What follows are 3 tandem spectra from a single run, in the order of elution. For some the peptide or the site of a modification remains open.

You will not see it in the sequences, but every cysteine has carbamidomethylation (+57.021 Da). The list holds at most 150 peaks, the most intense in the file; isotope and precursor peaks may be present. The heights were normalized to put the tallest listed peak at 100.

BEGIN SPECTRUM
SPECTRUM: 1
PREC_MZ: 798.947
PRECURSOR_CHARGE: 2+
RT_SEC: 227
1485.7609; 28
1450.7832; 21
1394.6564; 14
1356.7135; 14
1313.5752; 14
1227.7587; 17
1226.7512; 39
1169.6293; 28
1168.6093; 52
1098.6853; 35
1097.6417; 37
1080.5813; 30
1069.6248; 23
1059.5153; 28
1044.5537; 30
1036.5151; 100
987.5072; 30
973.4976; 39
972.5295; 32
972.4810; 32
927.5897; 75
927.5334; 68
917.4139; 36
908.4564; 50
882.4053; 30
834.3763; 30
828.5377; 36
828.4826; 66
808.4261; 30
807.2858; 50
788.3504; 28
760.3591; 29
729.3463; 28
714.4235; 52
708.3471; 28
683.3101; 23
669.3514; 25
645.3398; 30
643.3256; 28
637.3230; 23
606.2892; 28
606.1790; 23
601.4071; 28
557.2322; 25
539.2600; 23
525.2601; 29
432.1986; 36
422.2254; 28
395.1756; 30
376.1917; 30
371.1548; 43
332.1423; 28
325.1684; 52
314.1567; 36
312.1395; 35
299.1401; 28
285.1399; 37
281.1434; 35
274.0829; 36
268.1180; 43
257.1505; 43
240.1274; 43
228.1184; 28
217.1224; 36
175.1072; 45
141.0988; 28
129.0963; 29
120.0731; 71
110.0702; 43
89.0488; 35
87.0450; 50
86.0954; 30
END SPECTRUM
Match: unidentified
Measured neutral mass: 1595.879 Da

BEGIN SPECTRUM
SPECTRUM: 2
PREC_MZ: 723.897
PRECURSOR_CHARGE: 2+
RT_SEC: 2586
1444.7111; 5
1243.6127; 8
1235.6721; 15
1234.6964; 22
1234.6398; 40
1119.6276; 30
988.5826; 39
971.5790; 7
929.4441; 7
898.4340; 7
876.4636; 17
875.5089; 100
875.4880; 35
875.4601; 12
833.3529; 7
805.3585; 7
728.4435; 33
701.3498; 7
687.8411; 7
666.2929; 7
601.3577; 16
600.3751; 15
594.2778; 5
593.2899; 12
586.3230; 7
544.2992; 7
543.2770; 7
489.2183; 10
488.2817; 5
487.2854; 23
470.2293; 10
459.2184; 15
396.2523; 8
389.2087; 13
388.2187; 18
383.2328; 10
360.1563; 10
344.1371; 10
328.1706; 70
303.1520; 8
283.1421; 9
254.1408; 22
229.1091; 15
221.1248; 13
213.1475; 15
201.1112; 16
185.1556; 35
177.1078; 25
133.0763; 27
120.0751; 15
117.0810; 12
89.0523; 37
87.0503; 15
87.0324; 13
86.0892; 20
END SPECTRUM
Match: unidentified
Measured neutral mass: 1445.779 Da

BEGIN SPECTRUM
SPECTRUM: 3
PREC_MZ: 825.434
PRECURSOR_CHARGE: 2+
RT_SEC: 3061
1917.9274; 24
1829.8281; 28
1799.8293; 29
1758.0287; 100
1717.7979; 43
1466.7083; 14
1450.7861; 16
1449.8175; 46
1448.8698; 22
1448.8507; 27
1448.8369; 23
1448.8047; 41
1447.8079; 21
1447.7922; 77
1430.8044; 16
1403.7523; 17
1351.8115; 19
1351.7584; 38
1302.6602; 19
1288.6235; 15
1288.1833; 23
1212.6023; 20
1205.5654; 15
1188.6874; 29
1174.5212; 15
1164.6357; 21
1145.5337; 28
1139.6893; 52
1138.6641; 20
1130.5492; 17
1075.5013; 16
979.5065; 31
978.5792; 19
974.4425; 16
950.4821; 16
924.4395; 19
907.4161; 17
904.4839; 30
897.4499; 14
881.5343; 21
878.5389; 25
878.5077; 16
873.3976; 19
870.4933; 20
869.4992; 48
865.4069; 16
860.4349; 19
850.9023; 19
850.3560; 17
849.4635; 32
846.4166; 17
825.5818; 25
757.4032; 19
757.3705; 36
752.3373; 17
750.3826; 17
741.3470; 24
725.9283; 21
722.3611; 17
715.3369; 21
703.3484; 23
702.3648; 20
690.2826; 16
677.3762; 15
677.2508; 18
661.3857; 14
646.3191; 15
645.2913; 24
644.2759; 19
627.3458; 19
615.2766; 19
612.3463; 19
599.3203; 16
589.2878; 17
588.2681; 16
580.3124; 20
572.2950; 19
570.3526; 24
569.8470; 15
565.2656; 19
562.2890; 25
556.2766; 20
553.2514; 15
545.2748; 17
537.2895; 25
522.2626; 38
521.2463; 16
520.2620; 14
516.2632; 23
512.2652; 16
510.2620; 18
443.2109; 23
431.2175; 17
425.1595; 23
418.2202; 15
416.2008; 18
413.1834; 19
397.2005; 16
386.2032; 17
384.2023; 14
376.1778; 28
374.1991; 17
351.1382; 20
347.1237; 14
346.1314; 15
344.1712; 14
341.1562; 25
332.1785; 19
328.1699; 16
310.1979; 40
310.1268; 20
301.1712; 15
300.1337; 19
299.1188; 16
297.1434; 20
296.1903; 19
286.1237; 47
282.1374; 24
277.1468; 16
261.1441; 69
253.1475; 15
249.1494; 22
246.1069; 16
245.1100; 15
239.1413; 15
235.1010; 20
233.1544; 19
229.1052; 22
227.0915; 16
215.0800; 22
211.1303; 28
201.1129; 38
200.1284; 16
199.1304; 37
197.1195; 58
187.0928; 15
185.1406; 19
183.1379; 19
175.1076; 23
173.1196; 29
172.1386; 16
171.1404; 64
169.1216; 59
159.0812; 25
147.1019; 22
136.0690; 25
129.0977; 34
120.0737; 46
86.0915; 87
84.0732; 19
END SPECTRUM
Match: not identified
Measured neutral mass: 1648.853 Da

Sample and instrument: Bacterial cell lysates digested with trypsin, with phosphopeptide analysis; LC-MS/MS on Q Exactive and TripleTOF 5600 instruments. Experimental condition: organism: Helicobacter pylori. Protein cleavage by trypsin.